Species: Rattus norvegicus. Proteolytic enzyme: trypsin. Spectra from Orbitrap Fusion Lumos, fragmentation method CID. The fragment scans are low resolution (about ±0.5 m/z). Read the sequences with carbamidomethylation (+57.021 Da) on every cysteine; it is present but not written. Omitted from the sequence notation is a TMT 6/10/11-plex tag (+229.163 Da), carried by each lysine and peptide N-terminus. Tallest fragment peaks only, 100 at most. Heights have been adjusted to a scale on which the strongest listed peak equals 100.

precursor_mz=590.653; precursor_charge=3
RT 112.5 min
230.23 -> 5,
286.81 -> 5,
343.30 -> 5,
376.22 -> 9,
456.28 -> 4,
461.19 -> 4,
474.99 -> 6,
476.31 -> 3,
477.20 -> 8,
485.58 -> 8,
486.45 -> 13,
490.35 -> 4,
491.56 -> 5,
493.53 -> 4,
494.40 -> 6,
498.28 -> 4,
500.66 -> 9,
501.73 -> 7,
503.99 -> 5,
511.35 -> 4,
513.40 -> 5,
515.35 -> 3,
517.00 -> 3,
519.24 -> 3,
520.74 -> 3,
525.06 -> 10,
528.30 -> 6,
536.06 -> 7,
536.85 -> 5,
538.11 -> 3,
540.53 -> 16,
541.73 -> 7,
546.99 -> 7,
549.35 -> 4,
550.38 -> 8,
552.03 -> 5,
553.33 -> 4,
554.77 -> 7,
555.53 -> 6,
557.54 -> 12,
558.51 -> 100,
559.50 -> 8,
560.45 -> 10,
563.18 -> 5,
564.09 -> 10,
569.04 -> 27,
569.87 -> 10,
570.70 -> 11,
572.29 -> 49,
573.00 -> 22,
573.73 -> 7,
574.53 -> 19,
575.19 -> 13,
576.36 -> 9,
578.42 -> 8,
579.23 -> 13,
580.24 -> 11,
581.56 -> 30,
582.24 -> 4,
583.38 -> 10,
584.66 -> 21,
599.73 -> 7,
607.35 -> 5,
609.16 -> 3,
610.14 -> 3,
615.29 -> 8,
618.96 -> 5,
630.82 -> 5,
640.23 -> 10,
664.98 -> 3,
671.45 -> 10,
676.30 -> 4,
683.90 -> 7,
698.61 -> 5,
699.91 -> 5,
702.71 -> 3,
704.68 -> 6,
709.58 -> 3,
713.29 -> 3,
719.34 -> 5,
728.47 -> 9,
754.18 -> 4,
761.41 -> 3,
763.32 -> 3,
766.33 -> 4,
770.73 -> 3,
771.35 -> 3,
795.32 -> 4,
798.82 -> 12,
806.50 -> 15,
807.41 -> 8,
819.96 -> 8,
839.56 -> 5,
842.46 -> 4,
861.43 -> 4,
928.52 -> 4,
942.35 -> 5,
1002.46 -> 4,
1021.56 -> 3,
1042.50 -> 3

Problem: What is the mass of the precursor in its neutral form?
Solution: Taking the proton mass 1.00728 off the m/z and then multiplying by 3 gives 1768.937 Da.

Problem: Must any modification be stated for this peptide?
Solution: No.

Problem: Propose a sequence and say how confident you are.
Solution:
* NLTGLNEQVPHYR (0.98)

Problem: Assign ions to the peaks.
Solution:
b7^2 486.45
b3 558.51
b3 13C 559.50
y4 572.29
p-H2O^3 584.66
y5 671.45
b5 728.47
b12^2 798.82
b6 842.46
y7 928.52
y8 1042.50

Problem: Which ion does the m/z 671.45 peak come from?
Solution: m/z 671.45, ion y5, the last 5 residues (VPHYR), charge 1+.

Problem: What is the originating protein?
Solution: Casein kinase II subunit beta (Csnk2b, P67874), residues 35 to 47; number of other genes with the same peptide: 1.

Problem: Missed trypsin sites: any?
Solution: No missed sites.